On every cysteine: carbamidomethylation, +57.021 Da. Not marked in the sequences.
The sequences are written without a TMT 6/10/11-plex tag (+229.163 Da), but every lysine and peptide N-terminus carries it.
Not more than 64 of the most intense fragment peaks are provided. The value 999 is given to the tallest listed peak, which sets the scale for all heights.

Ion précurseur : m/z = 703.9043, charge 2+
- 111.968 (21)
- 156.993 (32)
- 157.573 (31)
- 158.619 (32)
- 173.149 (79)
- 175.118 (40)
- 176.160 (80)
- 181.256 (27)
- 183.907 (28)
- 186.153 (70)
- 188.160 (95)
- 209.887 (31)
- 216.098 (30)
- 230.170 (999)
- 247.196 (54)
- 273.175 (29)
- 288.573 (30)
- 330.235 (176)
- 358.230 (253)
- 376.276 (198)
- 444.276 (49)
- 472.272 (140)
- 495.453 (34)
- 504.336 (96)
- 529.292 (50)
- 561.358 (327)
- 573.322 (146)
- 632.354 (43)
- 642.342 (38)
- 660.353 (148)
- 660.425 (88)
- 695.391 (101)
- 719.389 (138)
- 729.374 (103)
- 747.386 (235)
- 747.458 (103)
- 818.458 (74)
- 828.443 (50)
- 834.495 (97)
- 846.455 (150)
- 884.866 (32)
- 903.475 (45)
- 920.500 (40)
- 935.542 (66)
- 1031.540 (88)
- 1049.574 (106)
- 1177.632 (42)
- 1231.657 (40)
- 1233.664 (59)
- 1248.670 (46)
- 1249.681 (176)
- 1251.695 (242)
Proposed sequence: QNTSSVGQK, 0.99
Modifications: only the fixed ones | Mass error: +0.7 ppm | Intensity explained: 74% | Bond coverage: 8 of 8 | Order not fixed by the main ion series: none
Assigned peaks:
int. NT	216.098
cleaved tag	230.170
a1	330.235
b1	358.230
y1	376.276
a2	444.276
b2	472.272
y2	504.336
y3	561.358
b3	573.322
a4	632.354
b4-H2O	642.342
b4	660.353
y4	660.425
precursor-NH3^2+	695.391
a5	719.389
b5-H2O	729.374
b5	747.386
y5	747.458
a6	818.458
b6-H2O	828.443
y6	834.495
b6	846.455
b7	903.475
y7	935.542
b8	1031.540
y8	1049.574

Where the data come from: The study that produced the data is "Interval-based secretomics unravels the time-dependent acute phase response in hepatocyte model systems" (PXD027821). The sample material stems from Homo sapiens. Recorded for this sample: material: secretome (cell culture supernatant). Proteolysis: trypsin. Instrument = Q Exactive.